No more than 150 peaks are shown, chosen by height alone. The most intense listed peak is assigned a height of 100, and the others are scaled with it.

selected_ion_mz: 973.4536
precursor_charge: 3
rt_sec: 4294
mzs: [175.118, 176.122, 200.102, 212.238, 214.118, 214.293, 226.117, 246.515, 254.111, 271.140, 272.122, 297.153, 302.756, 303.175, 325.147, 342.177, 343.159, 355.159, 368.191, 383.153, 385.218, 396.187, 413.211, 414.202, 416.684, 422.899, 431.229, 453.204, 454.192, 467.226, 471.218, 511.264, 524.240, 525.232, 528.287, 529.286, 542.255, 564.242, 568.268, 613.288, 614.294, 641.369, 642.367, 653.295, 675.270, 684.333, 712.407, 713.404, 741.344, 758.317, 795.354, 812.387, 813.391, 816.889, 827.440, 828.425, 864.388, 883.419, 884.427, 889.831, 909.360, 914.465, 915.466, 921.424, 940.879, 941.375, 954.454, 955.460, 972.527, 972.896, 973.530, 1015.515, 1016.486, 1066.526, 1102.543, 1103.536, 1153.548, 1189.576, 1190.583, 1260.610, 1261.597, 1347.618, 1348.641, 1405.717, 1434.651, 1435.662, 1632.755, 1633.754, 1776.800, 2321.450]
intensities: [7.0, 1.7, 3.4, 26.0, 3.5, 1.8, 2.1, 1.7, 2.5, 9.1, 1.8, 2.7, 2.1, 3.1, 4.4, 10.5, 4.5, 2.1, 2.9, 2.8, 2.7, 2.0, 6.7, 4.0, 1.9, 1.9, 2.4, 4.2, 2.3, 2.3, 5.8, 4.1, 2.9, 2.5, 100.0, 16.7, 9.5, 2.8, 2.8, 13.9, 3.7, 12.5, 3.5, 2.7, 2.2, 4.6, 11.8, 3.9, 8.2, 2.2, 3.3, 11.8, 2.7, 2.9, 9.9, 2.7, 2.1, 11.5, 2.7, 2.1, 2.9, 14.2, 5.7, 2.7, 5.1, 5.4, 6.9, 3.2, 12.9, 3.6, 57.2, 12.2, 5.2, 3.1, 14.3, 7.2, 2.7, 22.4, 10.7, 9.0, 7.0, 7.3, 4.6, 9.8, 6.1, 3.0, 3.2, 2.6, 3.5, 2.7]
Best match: AAQAAEAQAAASTSGPTSSASSTSDALPQQR (99%)
Modified residues: none | Calculated monoisotopic mass: 2917.3649 Da | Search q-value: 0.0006 | Source protein: Cytochrome c biogenesis protein CCS1, chloroplastic (CCS1, Q8GTZ9) | Species: Chlamydomonas reinhardtii | Neutral mass: 2917.339 Da
Peak labels: 175.118 = y1, 176.122 = y1 M+1, 200.102 = internal AQ, 214.118 = internal AAA, 226.117 = internal PQ, 254.111 = b3-NH3, 271.140 = b3, 272.122 = internal AAE, 303.175 = y2, 325.147 = b4-NH3, 342.177 = b4, 343.159 = internal AAEA, 385.218 = a5, 396.187 = b5-NH3, 413.211 = b5, 414.202 = y3-NH3, 431.229 = y3, 511.264 = y4-NH3, 524.240 = b6-H2O, 525.232 = b6-NH3, 528.287 = y4, 529.286 = y4 M+1, 542.255 = b6, 613.288 = b7, 614.294 = b7 M+1, 641.369 = y5, 642.367 = y5 M+1, 712.407 = y6, 713.404 = y6 M+1, 741.344 = b8, 795.354 = b9-NH3, 812.387 = b9, 813.391 = b9 M+1, 816.889 = y16^2+, 827.440 = y7, 883.419 = b10, 884.427 = b10 M+1, 914.465 = y8, 915.466 = y8 M+1, 954.454 = b11, 955.460 = b11 M+1, 1015.515 = y9, 1102.543 = y10, 1153.548 = y24^2+, 1189.576 = y11, 1190.583 = y11 M+1, 1260.610 = y12, 1347.618 = y13, 1434.651 = y14, 1435.662 = y14 M+1, 1632.755 = y16, 1633.754 = y16 M+1, 1776.800 = y18

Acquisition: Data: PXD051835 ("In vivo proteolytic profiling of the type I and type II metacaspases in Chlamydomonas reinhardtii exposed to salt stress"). The specimen is from Chlamydomonas reinhardtii. Cell lysis, protein N-termini and lysines butyrylated with light (wild type) or heavy 13C4 (mutant) NHS-butyrate, 1:1 mixing, ArgC-like trypsin digestion, SCX N-terminal peptide enrichment, methionine oxidation; nanoLC C18, Q Exactive HF DDA top-8. Sample conditions: material: cells; extract: N-terminal peptides enriched by strong cation exchange; mix: wild type (light label) and metacaspase mutant (heavy label). The protease here was trypsin. MS2 spectra: HCD, acquired on Q Exactive HF.